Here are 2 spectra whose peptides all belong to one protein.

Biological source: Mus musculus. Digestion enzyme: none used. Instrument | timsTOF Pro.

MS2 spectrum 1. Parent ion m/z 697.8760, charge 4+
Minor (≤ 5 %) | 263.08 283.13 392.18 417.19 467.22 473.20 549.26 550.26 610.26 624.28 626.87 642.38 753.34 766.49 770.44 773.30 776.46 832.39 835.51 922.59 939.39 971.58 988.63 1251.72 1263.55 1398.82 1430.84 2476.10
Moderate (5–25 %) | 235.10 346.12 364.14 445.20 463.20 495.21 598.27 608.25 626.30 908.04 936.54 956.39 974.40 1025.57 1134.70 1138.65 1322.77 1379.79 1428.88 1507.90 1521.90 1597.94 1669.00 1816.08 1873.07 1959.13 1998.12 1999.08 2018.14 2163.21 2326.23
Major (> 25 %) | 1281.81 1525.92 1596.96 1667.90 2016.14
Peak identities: 766.49 is y6; 922.59 is y7 +R; 1281.81 is y10 +FIV; 1428.88 is y11 +F; 1525.92 is y12 +P; 1596.96 is y13 +A; 908.04 is y15++ +FA; 936.54 is y16++ +G; 1959.13 is y17 +S; 2016.14 is y18 +G; 2163.21 is y19 +F; 2326.23 is y20 +Y; 263.08 is b2 +MM; 364.14 is b3 +T; 463.20 is b4 +V; 974.40 is b9; 1263.55 is b12 +FAA; 971.58 is y17-NH3++; 1998.12 is y18-H2O; 1999.08 is y18-NH3; 346.12 is b3-H2O; 445.20 is b4-H2O; 608.25 is b5-H2O; 956.39 is b9-H2O; 467.22 is internal VYFG
Top candidate: MMTVYFGSGFAAPFFIVRHQLLKK
Assignment confidence: 0.99

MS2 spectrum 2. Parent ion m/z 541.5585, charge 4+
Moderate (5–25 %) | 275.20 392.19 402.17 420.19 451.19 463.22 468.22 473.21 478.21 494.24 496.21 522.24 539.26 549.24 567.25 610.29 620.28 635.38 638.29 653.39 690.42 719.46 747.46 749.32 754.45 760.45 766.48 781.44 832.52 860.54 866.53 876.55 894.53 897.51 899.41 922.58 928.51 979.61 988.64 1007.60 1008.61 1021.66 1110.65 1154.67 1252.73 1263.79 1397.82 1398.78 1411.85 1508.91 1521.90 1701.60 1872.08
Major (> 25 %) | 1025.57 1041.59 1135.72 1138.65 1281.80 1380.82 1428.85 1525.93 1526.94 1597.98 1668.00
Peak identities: 275.20 is y2 +KK; 766.48 is y6; 922.58 is y7 +R; 1021.66 is y8 +V; 1281.80 is y10 +FI; 1428.85 is y11 +F; 1525.93 is y12 +P; 1668.00 is y14 +AA; 1872.08 is y16 +GF; 496.21 is b5; 567.25 is b6 +A; 638.29 is b7 +A; 1411.85 is y11-NH3; 1508.91 is y12-NH3; 478.21 is b5-H2O; 549.24 is b6-H2O; 620.28 is b7-H2O; 468.22 is a5; 539.26 is a6; 610.29 is a7; 392.19 is internal PFF; 760.45 is internal PFFIVR; 1526.94 is y12 isotope
Top candidate: FGSGFAAPFFIVRHQLLKK
Assignment confidence: 0.99

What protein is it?
Cytochrome c oxidase subunit 7C, mitochondrial (Cox7c, P17665).

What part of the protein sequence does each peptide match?
MMTVYFGSGFAAPFFIVRHQLLKK (40-63), FGSGFAAPFFIVRHQLLKK (45-63).

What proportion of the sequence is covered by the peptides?
Sequence coverage: 24/63 residues, 38%.